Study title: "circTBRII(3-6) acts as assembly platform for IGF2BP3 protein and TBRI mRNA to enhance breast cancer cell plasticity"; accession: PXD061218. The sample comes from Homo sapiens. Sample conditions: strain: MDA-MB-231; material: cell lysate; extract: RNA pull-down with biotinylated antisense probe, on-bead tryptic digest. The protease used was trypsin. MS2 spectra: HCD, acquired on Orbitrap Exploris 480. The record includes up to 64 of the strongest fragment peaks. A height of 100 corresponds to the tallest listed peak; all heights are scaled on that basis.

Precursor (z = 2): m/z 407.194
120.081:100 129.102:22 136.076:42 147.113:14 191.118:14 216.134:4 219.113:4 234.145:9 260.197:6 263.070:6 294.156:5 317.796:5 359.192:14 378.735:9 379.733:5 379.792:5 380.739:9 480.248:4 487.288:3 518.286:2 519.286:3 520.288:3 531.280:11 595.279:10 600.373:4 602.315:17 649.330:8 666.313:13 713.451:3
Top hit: FADM(ox)VSK, probability 0.99
Modified residues: oxidation on M4
Formula: C35H56N8O12S
Matched intensity: 64%
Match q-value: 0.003
Protein: Poly [ADP-ribose] polymerase 1 (PARP1, P09874)
Protein positions: 897-903
Cleavage: one end was not made by the enzyme
Order taken from the database: M4-V5
Fragment ions:
120.081  imm F
129.102  y1-H2O
147.113  y1
191.118  a2
216.134  y2-H2O
219.113  b2
234.145  y2
263.070  DM(ox) internal
480.248  y4
531.280  y5-CH4SO
595.279  y5
602.315  y6-CH4SO
666.313  y6